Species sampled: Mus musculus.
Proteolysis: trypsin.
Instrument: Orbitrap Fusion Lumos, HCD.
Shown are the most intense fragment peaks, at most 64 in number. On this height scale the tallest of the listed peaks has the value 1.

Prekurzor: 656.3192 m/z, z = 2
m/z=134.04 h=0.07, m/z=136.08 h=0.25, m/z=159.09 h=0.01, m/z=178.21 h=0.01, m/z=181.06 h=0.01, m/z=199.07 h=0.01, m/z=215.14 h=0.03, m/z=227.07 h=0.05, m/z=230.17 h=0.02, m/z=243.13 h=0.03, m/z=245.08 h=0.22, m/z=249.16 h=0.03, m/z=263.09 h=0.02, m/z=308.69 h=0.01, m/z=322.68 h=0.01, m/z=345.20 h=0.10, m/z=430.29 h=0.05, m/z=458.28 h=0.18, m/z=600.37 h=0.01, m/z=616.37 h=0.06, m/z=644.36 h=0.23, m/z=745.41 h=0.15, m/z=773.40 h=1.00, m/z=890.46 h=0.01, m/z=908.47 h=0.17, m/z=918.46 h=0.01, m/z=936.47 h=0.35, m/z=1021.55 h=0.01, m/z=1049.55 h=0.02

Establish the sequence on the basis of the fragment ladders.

The 2+ precursor at m/z 656.3192 corresponds to a neutral mass of 1310.624 Da.

With a proton (1.007) as the starting point, the b ladder from the N-terminus reads:
b1 345.20: +344.19 = D with the terminal +229.16
b2 458.28: +113.08 = L/I
b3 644.36: +186.08 = W
b4 773.40: +129.04 = E
b5 936.47: +163.07 = Y
b6 1049.55: +113.08 = L/I
Delta mass, final b ion to full peptide (MH+ minus water): 244.07 = a gap that may be D + E, or M(+15.99) + P (this step gives no order)

These steps get as far as (tmt)-DLWEYL<gap 244.07>, leaving the gaps open. L = Leu or Ile.

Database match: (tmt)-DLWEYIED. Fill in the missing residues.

The gap of 244.07 is ED, calculated 244.070.
Calculated mass 1310.623 Da; observed 1310.624 Da.

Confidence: 99%
Labelled peaks: 134.04 [y1], 136.08 [imm. Y], 159.09 [imm. W], 215.14 [int(IE-28)], 230.17 [intact tag], 243.13 [int(IE)], 245.08 [y2-18], 263.09 [y2], 345.20 [b1], 430.29 [a2], 458.28 [b2], 616.37 [a3], 644.36 [b3], 745.41 [a4], 773.40 [b4], 908.47 [a5], 918.46 [b5-18], 936.47 [b5], 1021.55 [a6], 1049.55 [b6]